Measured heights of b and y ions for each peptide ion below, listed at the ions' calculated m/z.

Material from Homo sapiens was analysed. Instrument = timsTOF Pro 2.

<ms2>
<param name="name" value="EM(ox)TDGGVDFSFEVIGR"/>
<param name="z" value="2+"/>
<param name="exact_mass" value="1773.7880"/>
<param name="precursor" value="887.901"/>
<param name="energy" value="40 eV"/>
<masses>232.140 277.085 345.224 378.133 444.293 573.336 607.203 706.271 720.404 807.436 821.298 954.504 1055.399 1069.531 1168.600 1202.467 1225.621 1282.643 1430.578 1498.717</masses>
<heights>672 590 647 753 999 467 704 418 532 508 540 401 712 950 811 483 581 188 475 401</heights>
<label>"y2" "b2" "y3" "b3" "y4" "y5" "b6" "b7" "y6" "y7" "b8" "y8" "b10" "y9" "y10" "b11" "y11" "y12" "b13" "y14"</label>
</ms2>

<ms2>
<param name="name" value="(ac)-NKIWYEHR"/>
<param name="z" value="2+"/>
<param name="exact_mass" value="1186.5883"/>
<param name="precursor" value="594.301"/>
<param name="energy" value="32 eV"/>
<masses>285.156 312.178 398.240 441.220 584.319 604.284 790.363 876.425 903.447</masses>
<heights>999 611 246 438 342 356 424 196 379</heights>
<label>"b2" "y2" "b3" "y3" "b4" "y4" "y5" "b6" "y6"</label>
</ms2>

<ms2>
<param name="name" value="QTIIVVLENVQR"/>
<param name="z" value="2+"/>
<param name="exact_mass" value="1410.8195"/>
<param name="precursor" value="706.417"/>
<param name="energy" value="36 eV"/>
<masses>230.114 516.289 645.331 654.419 758.416 857.484 956.552 1069.636 1182.720</masses>
<heights>878 738 747 831 616 999 859 775 635</heights>
<label>"b2" "y4" "y5" "b6" "y6" "y7" "y8" "y9" "y10"</label>
</ms2>

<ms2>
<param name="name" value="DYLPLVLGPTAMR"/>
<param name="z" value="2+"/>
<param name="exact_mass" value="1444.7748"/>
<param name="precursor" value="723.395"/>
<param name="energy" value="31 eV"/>
<masses>279.098 392.182 478.244 489.234 575.297 602.318 632.318 701.387 745.403 814.471 844.471 871.492 957.555 1054.608</masses>
<heights>667 634 319 705 441 466 902 462 722 445 600 516 357 999</heights>
<label>"b2" "b3" "y4" "b4" "y5" "b5" "y6" "b6" "y7" "b7" "y8" "b8" "y9" "y10"</label>
</ms2>

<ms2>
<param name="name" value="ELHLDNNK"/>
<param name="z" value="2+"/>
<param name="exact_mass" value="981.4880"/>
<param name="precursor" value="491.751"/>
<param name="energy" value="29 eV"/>
<masses>375.199 380.193 490.226 603.310 608.304 722.347 740.369 853.453</masses>
<heights>292 729 620 999 627 379 467 518</heights>
<label>"y3" "b3" "y4" "y5" "b5" "b6" "y6" "y7"</label>
</ms2>

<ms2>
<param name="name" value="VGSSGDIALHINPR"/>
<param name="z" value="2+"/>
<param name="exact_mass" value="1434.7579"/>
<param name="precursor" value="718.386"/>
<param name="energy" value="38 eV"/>
<masses>272.172 331.161 499.299 503.210 616.294 636.358 687.331 749.442 800.415 820.479 933.563 937.474 1105.611 1164.601 1192.643 1279.675 1336.697</masses>
<heights>453 831 596 705 504 688 672 479 839 479 722 470 554 378 76 470 999</heights>
<label>"y2" "b4" "y4" "b6" "b7" "y5" "b8" "y6" "b9" "y7" "y8" "b10" "y10" "b12" "y11" "y12" "y13"</label>
</ms2>

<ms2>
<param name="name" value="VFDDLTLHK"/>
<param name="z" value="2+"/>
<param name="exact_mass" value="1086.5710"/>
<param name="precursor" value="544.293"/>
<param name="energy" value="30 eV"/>
<masses>247.144 284.172 362.171 397.256 477.198 498.303 611.388 691.330 726.414 841.441 988.510</masses>
<heights>397 292 602 362 218 441 393 39 436 999 340</heights>
<label>"b2" "y2" "b3" "y3" "b4" "y4" "y5" "b6" "y6" "y7" "y8"</label>
</ms2>

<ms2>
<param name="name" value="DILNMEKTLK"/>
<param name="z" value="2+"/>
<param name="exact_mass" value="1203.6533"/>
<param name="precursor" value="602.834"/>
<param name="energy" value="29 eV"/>
<masses>229.118 342.202 456.245 489.340 587.286 618.382 749.423 863.466 945.471 976.550 1058.555</masses>
<heights>790 462 581 617 599 426 306 999 693 493 457</heights>
<label>"b2" "b3" "b4" "y4" "b5" "y5" "y6" "y7" "b8" "y8" "b9"</label>
</ms2>

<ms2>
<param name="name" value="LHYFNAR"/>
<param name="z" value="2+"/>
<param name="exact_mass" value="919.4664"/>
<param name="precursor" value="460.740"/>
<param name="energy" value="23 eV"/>
<masses>251.150 360.199 414.214 507.267 561.282 670.331 675.325 746.362 807.390</masses>
<heights>130 38 125 164 32 999 24 33 47</heights>
<label>"b2" "y3" "b3" "y4" "b4" "y5" "b5" "b6" "y6"</label>
</ms2>

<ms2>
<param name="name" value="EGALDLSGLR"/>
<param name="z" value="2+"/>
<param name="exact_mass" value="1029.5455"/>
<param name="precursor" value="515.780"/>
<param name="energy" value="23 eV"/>
<masses>258.108 345.224 432.257 486.219 545.341 660.367 773.452 844.489 901.510</masses>
<heights>361 464 372 549 387 999 273 516 85</heights>
<label>"b3" "y3" "y4" "b5" "y5" "y6" "y7" "y8" "y9"</label>
</ms2>

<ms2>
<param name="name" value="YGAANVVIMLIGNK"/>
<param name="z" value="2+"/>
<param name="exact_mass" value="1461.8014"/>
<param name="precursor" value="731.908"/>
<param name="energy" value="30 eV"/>
<masses>261.156 292.129 431.261 544.345 576.278 675.346 675.386 788.430 788.470 887.538 919.471 986.607 1032.555 1100.650 1145.639 1171.687</masses>
<heights>658 999 455 796 437 724 586 849 419 891 526 437 502 443 401 449</heights>
<label>"y2" "b3" "y4" "y5" "b6" "b7" "y6" "b8" "y7" "y8" "b9" "y9" "b10" "y10" "b11" "y11"</label>
</ms2>